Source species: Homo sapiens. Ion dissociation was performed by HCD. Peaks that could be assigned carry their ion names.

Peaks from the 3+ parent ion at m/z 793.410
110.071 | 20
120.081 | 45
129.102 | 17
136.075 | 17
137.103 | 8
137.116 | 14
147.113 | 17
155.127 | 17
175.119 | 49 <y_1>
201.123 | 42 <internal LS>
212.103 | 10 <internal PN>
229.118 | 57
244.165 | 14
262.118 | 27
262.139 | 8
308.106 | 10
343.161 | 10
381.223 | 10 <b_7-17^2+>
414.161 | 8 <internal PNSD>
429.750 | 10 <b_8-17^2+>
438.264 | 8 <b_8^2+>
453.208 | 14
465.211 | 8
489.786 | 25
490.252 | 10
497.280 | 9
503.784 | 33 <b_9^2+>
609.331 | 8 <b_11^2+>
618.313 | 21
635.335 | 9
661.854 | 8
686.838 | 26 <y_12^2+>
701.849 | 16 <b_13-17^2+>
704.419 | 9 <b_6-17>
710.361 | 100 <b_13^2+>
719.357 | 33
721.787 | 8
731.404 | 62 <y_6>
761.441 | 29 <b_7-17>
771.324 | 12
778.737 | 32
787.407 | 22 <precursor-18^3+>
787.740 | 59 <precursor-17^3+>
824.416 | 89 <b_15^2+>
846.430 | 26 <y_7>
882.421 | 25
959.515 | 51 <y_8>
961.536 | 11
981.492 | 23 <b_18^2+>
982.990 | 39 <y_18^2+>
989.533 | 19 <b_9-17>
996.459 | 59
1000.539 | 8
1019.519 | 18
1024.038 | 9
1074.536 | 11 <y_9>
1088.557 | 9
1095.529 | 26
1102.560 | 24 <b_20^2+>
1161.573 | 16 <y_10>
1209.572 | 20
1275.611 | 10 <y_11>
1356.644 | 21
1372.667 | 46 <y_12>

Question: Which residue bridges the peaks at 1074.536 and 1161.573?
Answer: The gap comes to 87.037. The residue that fits is serine (S), residue mass 87.032.

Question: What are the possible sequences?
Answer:
1. RRTPPLGPMPNSDIDLSNLER [confident]
Likely co-fragmented peptide: VEFNVNYTQDLDK (2+, m/z 792.88): y_1 147.113, b_2 229.118, y_2 262.139, y_4 490.252, y_5 618.313, y_6 719.357, y_7 882.421, y_8 996.459, y_9 1095.529, y_10 1209.572, y_11 1356.644